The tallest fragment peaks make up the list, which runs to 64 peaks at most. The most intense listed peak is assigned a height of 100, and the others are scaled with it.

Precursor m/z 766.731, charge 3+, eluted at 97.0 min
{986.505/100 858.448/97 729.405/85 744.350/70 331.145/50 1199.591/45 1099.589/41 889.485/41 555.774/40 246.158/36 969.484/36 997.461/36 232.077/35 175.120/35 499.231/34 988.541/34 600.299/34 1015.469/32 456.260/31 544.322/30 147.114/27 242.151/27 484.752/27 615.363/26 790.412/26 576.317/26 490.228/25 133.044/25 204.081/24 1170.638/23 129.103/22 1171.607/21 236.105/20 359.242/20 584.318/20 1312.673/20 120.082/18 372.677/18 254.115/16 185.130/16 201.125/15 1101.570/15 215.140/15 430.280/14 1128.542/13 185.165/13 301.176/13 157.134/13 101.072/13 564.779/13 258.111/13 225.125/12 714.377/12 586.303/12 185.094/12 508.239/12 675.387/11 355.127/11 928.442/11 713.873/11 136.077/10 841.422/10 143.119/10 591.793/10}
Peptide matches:
1) RIADQC[Carbamidomethyl]PSSLAIQENANALAR (0.99)
Modified residues: carbamidomethylation on C6
Elemental formula: C94H160N32O33S
Monoisotopic mass: 2297.1546 Da
Matched intensity: 67%
Backbone bonds with an ion: 16 of 20
Protein: Fructose-bisphosphate aldolase B (ALDOB, P05062)
Location: 153-173
Stretches of unproven order: R1-D4, P7-S8
Explained peaks:
101.072  immonium Q
133.044  immonium C(cam)
157.134  internal IA-CO
175.120  y1
185.094  internal PS
185.130  internal IA
201.125  internal SL
242.151  internal IQ
246.158  y2
258.111  internal QE
359.242  y3
372.677  b6^2
430.280  y4
456.260  b4
484.752  y9-H2O^2
499.231  b9-H2O^2
508.239  b9^2
544.322  y5
555.774  b10-H2O^2
564.779  b10^2
584.318  b5
600.299  b11^2
615.363  y6
729.405  y7
744.350  b6
841.422  y8-NH3
858.448  y8
928.442  b8
969.484  y9-NH3
986.505  y9
997.461  b9-H2O
1015.469  b9
1099.589  y10
1170.638  y11
1199.591  b11
1312.673  b12

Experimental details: The sample material stems from Homo sapiens. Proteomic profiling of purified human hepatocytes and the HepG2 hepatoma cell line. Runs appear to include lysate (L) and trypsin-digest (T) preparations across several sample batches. Peptide fragmentation: HCD.